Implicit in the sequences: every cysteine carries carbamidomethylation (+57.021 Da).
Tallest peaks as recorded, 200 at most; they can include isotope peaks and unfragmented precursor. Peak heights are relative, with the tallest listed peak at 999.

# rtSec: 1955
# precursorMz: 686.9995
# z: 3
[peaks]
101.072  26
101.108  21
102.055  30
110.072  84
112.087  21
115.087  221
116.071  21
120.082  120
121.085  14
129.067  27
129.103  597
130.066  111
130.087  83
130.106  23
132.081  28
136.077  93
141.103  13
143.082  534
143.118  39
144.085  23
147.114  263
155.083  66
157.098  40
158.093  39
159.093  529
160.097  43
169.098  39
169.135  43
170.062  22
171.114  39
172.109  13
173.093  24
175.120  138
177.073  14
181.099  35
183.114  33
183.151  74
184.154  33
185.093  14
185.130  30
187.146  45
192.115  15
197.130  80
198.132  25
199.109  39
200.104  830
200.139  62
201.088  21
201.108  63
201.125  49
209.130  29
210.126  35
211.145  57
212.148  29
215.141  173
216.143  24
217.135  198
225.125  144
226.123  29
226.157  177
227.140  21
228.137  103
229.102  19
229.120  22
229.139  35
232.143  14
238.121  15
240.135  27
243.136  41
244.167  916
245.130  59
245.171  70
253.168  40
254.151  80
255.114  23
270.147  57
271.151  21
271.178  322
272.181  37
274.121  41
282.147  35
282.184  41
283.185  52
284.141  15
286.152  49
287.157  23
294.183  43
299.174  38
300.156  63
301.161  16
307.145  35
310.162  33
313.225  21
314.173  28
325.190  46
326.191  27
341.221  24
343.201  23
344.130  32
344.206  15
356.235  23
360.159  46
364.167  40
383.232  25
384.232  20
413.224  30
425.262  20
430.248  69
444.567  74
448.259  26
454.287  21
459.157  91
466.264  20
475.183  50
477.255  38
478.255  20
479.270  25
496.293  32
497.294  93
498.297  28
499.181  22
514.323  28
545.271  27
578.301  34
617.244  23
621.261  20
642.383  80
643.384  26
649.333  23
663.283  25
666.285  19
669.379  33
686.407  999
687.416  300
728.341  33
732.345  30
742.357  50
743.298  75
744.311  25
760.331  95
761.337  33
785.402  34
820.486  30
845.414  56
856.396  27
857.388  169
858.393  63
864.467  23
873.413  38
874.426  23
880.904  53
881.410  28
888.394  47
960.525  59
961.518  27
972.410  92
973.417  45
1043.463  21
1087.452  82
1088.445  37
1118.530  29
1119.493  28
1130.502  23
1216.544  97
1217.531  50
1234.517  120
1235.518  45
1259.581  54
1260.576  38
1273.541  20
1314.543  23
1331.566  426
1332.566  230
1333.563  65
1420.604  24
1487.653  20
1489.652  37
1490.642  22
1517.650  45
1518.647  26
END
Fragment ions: 101.11 [imm(K)], 102.06 [imm(E)], 112.09 [imm(R-NH3)], 115.09 [a2], 120.08 [imm(F)], 121.09 [imm(F) isotope], 129.10 [y1-H2O], 130.09 [y1-NH3], 130.11 [y1-H2O isotope], 143.08 [b2], 144.09 [b2 isotope], 147.11 [y1], 159.09 [imm(W)], 160.10 [imm(W) isotope], 172.11 [a3], 200.10 [b3], 201.11 [b3 isotope], 226.16 [y2-H2O], 227.14 [y2-NH3], 228.14 [int AGV], 229.14 [int AGV isotope], 244.17 [y2], 245.17 [y2 isotope], 254.15 [int GVP], 271.18 [a4], 272.18 [a4 isotope], 299.17 [b4], 325.19 [int AGVP], 344.13 [int PMD], 360.16 [int PFD], 413.22 [y3-NH3], 430.25 [y3], 459.16 [int PMDD], 475.18 [int PFDD], 496.29 [int ERIP], 545.27 [y4], 760.33 [int PFDDER], 761.34 [int PFDDER isotope], 880.90 [y14++], 881.41 [y14++ isotope], 888.39 [y7]
Top candidate: AAGVPFDDERIPMDDWPK - 0.90
Molecular formula: C92H135N23O29S; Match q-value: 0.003; Precursor neutral mass: 2057.977 Da

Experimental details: The study's record names Rattus norvegicus and Clonorchis sinensis. Proteome characterisation of adult Clonorchis sinensis liver flukes, a carcinogenic parasite, to find excretory-secretory products, tegument proteins and outer surface proteins. Three fractions were each analysed once: 6-h culture supernatant, sequentially extracted tegument, and surface-biotinylated proteins purified by streptavidin. Recorded for this sample: time: adult stage. Protease for the digest: trypsin. Acquisition was done on LTQ Orbitrap Elite.